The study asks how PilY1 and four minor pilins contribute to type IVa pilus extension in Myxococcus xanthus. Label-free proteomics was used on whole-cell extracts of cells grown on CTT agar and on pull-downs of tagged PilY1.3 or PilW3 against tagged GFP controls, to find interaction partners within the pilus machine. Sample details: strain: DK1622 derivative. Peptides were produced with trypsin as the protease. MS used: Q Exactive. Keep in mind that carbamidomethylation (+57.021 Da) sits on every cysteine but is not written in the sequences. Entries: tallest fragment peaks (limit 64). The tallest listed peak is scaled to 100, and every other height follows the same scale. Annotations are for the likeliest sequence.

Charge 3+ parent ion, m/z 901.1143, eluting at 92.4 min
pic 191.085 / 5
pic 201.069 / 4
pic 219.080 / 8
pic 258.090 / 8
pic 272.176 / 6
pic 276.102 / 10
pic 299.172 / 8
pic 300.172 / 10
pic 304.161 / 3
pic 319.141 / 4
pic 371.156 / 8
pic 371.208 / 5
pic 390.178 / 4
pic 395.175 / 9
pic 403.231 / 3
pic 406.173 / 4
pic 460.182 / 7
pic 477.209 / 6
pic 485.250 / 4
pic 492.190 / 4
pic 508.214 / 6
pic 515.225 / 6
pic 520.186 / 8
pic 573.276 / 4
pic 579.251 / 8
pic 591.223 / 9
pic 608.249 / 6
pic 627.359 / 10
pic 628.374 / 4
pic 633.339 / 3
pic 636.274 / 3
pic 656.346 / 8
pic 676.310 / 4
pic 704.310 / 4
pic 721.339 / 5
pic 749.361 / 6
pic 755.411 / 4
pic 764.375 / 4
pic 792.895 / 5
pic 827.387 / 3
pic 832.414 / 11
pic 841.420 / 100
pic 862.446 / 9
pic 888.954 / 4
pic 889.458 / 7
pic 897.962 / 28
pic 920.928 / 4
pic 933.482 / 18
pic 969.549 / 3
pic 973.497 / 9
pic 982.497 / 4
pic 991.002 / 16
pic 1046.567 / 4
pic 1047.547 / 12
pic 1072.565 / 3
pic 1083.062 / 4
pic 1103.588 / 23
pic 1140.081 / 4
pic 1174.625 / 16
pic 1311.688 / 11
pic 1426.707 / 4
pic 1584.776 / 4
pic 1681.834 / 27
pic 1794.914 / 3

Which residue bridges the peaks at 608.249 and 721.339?
A difference of 113.090 is observed; it matches leucine or isoleucine (L/I), residue mass 113.084.

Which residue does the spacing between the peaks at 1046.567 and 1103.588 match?
The gap is 57.021, which matches glycine (G), residue mass 57.021.

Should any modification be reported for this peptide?
No reportable modification.

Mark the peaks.
ion	m/z
a2	191.085
b2-H2O	201.069
b2	219.080
b3-H2O	258.090
int LW-CO	272.176
b3	276.102
int NAL	299.172
int LW	300.172
y2	304.161
int GFN	319.141
int PGTD	371.156
int ALW	371.208
int GFNA	390.178
y3	403.231
int SGFN	406.173
int NALW	485.250
int PGTDH	508.214
b5-NH3	520.186
int PGTDHA	579.251
b6-NH3	591.223
b6	608.249
y5	633.339
y12++	656.346
b7-NH3	704.310
b7	721.339
y14++	764.375
y15++	792.895
y16-H2O++	832.414
y16++	841.420
y7	862.446
y17-H2O++	888.954
y17-H2O++ 13C	889.458
y17++	897.962
y8	933.482
y18-NH3++	982.497
y18++	991.002
y9	1046.567
y19++	1047.547
y20++	1083.062
y10	1103.588
y21++	1140.081
y11	1174.625
y12	1311.688
y13	1426.707
y15	1584.776
y16	1681.834
y17	1794.914

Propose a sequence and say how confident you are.
MSGFNALWLPGTDHAGIATQMVVER (99%)

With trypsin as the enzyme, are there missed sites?
Zero.

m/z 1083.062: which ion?
The ion y20++ accounts for m/z 1083.062: the last 20 residues (ALWLPGTDHAGIATQMVVER), charge 2+.